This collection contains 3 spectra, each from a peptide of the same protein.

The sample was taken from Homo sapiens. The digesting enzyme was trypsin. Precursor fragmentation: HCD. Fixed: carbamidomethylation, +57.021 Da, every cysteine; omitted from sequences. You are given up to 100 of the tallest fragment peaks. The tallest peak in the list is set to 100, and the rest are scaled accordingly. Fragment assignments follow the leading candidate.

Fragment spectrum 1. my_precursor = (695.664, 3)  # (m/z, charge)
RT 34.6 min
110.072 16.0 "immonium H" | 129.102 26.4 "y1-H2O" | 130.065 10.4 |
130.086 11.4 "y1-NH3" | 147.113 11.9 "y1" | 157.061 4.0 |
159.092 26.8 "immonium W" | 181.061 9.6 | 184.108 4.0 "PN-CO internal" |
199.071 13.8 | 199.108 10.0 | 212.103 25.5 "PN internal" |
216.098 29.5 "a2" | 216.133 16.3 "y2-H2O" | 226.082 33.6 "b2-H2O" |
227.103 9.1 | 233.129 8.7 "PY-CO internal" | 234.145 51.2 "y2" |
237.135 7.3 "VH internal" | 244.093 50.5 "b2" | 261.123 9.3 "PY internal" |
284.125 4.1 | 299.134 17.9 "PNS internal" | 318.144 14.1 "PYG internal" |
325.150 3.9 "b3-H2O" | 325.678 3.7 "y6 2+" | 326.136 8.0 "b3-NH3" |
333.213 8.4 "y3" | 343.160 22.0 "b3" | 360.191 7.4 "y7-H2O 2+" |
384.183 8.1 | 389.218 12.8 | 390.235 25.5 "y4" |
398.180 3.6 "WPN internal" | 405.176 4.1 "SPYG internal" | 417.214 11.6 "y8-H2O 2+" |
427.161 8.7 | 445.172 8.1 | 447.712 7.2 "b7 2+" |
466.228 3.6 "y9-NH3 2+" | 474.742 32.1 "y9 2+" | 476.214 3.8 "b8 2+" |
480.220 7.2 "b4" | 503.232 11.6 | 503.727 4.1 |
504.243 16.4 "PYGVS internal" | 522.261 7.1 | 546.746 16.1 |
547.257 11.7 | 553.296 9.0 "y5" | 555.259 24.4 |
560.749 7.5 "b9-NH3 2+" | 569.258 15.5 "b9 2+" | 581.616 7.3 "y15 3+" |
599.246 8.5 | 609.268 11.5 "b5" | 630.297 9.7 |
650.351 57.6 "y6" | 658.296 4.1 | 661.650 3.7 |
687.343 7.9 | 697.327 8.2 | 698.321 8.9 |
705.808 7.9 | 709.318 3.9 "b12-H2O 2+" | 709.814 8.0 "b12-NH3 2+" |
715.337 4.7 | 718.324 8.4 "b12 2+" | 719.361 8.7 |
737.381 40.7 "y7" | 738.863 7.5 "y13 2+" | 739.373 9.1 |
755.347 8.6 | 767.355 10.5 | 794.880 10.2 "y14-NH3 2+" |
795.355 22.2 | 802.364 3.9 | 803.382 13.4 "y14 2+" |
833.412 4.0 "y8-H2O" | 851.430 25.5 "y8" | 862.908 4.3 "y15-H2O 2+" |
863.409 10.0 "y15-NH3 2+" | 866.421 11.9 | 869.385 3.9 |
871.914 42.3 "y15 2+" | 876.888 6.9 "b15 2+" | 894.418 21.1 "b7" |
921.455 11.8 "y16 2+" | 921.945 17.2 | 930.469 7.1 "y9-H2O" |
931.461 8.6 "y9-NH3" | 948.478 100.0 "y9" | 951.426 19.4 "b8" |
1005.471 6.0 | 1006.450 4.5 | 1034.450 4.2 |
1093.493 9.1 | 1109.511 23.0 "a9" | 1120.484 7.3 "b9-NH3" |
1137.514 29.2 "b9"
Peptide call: NEVHEREGWPNSPYGVSK
Certainty: secure
Alternative assignments: none

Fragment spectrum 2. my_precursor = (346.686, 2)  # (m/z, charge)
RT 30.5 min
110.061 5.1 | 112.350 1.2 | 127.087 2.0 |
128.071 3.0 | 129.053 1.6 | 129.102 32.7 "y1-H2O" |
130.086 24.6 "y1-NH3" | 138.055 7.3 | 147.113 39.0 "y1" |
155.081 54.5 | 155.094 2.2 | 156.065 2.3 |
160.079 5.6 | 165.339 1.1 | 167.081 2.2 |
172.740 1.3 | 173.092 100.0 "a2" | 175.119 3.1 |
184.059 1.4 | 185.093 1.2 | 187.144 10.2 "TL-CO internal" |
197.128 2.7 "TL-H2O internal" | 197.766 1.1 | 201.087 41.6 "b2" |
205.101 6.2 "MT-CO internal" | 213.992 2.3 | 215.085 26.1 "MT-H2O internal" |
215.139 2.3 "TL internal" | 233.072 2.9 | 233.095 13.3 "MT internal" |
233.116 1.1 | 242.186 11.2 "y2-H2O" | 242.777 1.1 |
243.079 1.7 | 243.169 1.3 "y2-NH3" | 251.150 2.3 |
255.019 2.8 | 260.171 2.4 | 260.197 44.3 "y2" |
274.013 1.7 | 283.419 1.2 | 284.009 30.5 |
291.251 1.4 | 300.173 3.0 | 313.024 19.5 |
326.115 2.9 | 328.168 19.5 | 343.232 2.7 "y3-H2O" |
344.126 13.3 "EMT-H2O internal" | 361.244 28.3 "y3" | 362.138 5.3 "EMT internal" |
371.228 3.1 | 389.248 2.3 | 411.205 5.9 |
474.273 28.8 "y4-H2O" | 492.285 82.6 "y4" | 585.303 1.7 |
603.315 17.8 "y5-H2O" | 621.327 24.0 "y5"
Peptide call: AEMTLK
Certainty: secure
Alternative assignments: none

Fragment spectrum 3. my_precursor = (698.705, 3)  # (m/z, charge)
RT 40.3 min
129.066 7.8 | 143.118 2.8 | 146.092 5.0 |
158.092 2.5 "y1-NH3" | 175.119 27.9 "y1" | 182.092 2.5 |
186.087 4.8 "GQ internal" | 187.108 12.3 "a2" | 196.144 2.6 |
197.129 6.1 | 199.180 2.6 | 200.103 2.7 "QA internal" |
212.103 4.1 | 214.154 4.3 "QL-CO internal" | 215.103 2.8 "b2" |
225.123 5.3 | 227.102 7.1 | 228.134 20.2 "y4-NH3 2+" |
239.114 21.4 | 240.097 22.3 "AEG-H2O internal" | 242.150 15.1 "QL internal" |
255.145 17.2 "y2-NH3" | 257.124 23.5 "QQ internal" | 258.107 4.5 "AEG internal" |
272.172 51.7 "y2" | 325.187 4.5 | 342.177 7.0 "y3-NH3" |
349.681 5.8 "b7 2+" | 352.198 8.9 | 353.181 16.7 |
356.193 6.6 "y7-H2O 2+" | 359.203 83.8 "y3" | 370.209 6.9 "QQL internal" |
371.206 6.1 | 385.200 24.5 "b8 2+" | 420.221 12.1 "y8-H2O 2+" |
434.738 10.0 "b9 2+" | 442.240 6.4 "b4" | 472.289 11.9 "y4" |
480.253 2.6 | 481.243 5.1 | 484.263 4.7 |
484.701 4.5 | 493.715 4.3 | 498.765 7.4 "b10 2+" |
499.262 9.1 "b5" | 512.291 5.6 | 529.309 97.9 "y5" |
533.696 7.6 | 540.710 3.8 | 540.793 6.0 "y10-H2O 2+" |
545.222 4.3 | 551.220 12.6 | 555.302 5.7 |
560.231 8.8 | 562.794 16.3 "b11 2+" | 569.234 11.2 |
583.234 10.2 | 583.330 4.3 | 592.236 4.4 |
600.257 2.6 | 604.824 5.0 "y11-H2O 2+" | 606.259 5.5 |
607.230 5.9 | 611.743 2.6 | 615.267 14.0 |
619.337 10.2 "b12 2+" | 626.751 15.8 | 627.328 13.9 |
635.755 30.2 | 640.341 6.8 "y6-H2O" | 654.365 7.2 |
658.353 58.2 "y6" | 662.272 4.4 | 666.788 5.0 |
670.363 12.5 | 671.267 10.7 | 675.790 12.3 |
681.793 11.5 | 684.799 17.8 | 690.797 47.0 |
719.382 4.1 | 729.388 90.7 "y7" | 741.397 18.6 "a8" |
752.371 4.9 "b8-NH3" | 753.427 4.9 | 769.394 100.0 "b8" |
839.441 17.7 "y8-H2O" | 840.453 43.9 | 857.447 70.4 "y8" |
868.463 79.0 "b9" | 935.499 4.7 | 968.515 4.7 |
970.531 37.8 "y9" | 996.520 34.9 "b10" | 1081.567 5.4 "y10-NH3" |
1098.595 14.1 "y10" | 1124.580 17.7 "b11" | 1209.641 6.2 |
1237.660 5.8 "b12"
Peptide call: DVARGQAAVQQLQAEGLSPR
Certainty: secure
Alternative assignments: none

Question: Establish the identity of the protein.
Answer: Carbonyl reductase [NADPH] 3 (CBR3, O75828).

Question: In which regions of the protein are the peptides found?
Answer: DVARGQAAVQQLQAEGLSPR (39-58), AEMTLK (107-112), NEVHEREGWPNSPYGVSK (181-198).

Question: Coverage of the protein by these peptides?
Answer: Sequence coverage is 16% (44 of 277 residues).